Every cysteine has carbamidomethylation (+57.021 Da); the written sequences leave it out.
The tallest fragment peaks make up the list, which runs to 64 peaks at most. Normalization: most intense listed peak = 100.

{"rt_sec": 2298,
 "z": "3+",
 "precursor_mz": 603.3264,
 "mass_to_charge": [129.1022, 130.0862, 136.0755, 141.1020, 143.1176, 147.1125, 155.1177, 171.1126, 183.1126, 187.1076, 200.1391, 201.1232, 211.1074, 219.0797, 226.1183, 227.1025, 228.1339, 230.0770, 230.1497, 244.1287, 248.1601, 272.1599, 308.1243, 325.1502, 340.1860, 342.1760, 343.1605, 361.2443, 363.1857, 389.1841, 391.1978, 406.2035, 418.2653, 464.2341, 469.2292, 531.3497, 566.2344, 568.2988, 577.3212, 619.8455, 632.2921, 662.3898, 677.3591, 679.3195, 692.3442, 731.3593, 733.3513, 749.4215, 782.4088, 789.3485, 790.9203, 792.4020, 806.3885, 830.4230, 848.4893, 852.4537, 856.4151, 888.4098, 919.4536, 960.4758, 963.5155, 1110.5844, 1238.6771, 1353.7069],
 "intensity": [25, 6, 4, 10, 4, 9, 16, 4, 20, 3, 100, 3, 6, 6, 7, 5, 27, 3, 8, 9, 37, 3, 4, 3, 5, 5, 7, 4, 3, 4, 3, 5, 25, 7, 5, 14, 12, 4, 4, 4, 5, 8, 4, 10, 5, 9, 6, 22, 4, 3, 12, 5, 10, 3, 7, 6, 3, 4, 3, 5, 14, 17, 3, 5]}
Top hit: NINLDKFDVSMIGITK - firm, 99%
Modifications: none
Monoisotopic mass: 1806.9550 Da
Precursor error: +1.3 ppm
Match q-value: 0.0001
Organism: Acetivibrio thermocellus
Neutral mass: 1806.957 Da
Residues the ladder does not order: N1-I2
Peak labels: y1-H2O 129.1022, y1-NH3 130.0862, IG-CO internal 143.1176, y1 147.1125, IG internal 171.1126, VS internal 187.1076, a2 200.1391, y4-NH3(2+) 201.1232, b2-NH3 211.1074, SM internal 219.0797, b2 228.1339, y2-H2O 230.1497, DK internal 244.1287, y2 248.1601, GIT internal 272.1599, b3-NH3 325.1502, b3 342.1760, NLD internal 343.1605, y3 361.2443, SMIG internal 389.1841, DKF internal 391.1978, y4 418.2653, y5 531.3497, y11(2+) 619.8455, y6 662.3898, y12(2+) 677.3591, y7 749.4215, y14-NH3(2+) 782.4088, y14(2+) 790.9203, y8 848.4893, b8 960.4758, y9 963.5155, y10 1110.5844, y11 1238.6771, y12 1353.7069
Further peaks fit a co-eluting peptide: YPEIEVVAVNDITDTK [z=3] - y3 363.1857, y4 464.2341, y5 577.3212, b5 632.2921, y6 692.3442, b6 731.3593, y7 806.3885, b7 830.4230

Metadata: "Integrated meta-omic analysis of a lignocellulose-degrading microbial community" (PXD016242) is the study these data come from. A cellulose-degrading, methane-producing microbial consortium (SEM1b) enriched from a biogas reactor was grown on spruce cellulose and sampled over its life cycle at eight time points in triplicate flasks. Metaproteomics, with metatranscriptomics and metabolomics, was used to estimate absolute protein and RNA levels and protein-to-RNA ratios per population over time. The sample: organism: SEM1b microbial consortium (Ruminiclostridium thermocellum, Coprothermobacter proteolyticus, Methanothermobacter thermautotrophicus and others); material: cells from culture; medium: spruce cellulose medium; time: 13 h. The sample was digested using trypsin. Instrument and fragmentation method: Q Exactive, HCD.